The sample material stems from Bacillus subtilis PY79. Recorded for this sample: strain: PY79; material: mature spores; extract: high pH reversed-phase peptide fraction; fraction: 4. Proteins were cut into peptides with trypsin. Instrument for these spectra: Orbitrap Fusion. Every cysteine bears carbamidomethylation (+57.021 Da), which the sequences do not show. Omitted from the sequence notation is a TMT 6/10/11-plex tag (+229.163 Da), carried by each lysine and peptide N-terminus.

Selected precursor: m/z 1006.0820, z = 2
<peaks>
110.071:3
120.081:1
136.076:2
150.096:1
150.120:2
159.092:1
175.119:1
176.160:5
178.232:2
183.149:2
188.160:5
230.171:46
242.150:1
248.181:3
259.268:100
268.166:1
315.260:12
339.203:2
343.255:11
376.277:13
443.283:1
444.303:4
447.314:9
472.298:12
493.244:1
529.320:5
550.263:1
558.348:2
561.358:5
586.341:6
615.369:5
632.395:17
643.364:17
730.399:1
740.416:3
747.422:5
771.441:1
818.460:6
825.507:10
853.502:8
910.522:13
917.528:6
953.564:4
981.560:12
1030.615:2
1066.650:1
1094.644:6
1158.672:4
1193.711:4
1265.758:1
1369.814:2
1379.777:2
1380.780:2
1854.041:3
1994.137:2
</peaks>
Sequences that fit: {"IEGGGPIGAIVADANAK": "confident, 99%"}
Mods: only the fixed ones | Mass error: -1.0 ppm | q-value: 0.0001 | Source protein: 33 kDa chaperonin (hslO, P37565) | Residues: 66-82 | Organism: Bacillus subtilis | Neutral mass: 2010.149 Da | Order not fixed by the main ion series: none
Peak identities:
<peaks>
110.071:3 unknown
120.081:1 unknown
136.076:2 unknown
150.096:1 unknown
150.120:2 unknown
159.092:1 unknown
175.119:1 unknown
176.160:5 unknown
178.232:2 unknown
183.149:2 unknown
188.160:5 unknown
230.171:46 intact tag
242.150:1 internal IGA
248.181:3 unknown
259.268:100 unknown
268.166:1 internal GPI
315.260:12 a(1)
339.203:2 internal PIGA
343.255:11 b(1)
376.277:13 y(1)
443.283:1 unknown
444.303:4 a(2)
447.314:9 y(2)
472.298:12 b(2)
493.244:1 unknown
529.320:5 b(3)
550.263:1 unknown
558.348:2 a(4)
561.358:5 y(3)
586.341:6 b(4)
615.369:5 y(4)-NH3
632.395:17 y(4)
643.364:17 b(5)
730.399:1 y(5)-NH3
740.416:3 b(6)
747.422:5 y(5)
771.441:1 unknown
818.460:6 y(6)
825.507:10 a(7)
853.502:8 b(7)
910.522:13 b(8)
917.528:6 y(7)
953.564:4 a(9)
981.560:12 b(9)
1030.615:2 y(8)
1066.650:1 a(10)
1094.644:6 b(10)
1158.672:4 y(10)
1193.711:4 b(11)
1265.758:1 unknown
1369.814:2 unknown
1379.777:2 b(13)
1380.780:2 b(13) 13C
1854.041:3 unknown
1994.137:2 unknown
</peaks>